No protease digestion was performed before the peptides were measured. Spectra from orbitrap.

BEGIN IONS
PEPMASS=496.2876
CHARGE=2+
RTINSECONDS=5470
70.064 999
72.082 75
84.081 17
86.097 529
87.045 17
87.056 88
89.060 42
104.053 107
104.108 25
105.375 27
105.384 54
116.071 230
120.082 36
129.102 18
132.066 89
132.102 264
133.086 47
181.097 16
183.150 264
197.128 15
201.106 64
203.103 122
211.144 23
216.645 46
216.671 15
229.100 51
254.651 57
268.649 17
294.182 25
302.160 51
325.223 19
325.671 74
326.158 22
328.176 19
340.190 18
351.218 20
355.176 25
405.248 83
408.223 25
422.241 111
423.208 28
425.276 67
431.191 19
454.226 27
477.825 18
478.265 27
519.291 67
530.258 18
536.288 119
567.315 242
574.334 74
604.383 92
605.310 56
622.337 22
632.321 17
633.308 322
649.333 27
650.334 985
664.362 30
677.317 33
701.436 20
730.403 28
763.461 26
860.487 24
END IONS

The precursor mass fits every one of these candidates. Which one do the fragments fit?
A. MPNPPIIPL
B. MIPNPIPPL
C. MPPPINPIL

The peptide is MPPPINPIL (C).

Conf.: 0.99
Annotated peaks: imm. P at 70.064; imm. L/I at 86.097; imm. N at 87.056; imm. M at 104.053; y1+ at 132.102; int PI-CO at 183.150; a2+ at 201.106; int PI at 211.144; b2+ at 229.100; b3+ at 326.158; int PPPI at 405.248; int PPIN at 422.241; b4+ at 423.208; int PPPIN at 519.291; b5+ at 536.288; a6+ at 622.337; b6-H2O+ at 632.321; b6-NH3+ at 633.308; b6+ at 650.334; y7+ at 763.461; b8+ at 860.487